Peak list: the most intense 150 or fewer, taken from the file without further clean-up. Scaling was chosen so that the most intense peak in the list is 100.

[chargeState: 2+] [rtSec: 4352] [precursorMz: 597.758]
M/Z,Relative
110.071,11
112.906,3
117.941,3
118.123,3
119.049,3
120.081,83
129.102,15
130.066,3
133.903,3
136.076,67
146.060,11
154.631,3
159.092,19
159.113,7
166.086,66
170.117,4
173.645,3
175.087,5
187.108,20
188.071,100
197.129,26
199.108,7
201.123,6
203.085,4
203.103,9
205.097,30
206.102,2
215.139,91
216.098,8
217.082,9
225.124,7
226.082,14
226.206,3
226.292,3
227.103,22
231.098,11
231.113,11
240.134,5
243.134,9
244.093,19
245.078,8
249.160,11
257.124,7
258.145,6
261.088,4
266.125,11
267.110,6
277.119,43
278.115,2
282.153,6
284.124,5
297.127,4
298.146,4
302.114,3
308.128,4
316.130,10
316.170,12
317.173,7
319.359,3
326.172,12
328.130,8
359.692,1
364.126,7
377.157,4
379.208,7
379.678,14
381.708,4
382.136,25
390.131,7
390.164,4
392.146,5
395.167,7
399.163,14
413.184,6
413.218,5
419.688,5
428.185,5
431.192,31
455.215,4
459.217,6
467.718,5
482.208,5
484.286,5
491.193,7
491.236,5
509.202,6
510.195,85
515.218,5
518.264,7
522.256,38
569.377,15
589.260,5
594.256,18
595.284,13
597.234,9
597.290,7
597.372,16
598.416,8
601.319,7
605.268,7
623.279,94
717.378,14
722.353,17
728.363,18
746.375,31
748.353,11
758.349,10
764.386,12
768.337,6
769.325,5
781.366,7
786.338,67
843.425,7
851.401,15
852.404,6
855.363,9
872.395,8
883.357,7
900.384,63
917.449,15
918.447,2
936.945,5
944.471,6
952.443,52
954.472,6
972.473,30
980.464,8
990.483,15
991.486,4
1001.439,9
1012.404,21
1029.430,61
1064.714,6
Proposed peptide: DEHQLYNEF (99%)
Formula: C53H71N13O19; Calculated mass: 1193.4989 Da; Share of listed intensity explained: 43%; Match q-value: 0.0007; Source protein: Conserved oligomeric Golgi complex subunit 3 (COG3, Q96JB2); Taxon: Homo sapiens; Precursor neutral mass: 1193.501 Da
Marked peaks:
imm H: 110.071
imm F: 120.081
imm Y: 136.076
y1: 166.086
internal-NE-CO: 216.098
a2: 217.082
internal-NE-H2O: 226.082
internal-NE: 244.093
b2: 245.078
internal-HQ: 266.125
internal-EH: 267.110
y2-H2O: 277.119
internal-YN: 278.115
b3-H2O: 364.126
internal-EHQ-H2O: 377.157
internal-HQL: 379.208
b3: 382.136
y3-NH3: 392.146
internal-EHQ: 395.167
b4: 510.195
b8++: 515.218
a5: 595.284
b5-H2O: 605.268
b5: 623.279
a6: 758.349
b6-H2O: 768.337
b6: 786.338
a7: 872.395
b7-NH3: 883.357
b7: 900.384
a8: 1001.439
b8-NH3: 1012.404
b8: 1029.430

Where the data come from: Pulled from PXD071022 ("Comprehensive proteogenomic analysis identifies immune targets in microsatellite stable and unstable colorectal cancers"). Sample origin: Homo sapiens. Sample conditions: material: primary tumor tissue (large intestine); clinical group: colorectal adenocarcinoma; extract: HLA class I peptides (W6/32 immunoprecipitation). The peptides were analyzed without enzymatic digestion. For these measurements the instrument was Orbitrap Ascend.